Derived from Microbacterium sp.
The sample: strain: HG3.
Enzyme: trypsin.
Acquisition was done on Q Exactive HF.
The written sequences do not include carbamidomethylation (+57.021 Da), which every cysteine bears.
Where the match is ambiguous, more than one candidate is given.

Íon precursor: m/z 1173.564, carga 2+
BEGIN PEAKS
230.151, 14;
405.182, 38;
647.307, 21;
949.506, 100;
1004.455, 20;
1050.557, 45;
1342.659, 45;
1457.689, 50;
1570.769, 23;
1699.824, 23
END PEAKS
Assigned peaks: {"949.506": "y9", "1050.557": "y10", "1342.659": "y12", "1457.689": "y13", "1570.769": "y14", "1699.824": "y15", "405.182": "b3", "647.307": "b5", "1004.455": "b8", "230.151": "int. TK"}
Matches:
* M[Oxidation]KELEELDYETPANSGFTKK (confidence 90%)
Formula: C102H160N24O37S
Calculated mass: 2345.1097 Da
Backbone bonds with an ion: 7 of 19
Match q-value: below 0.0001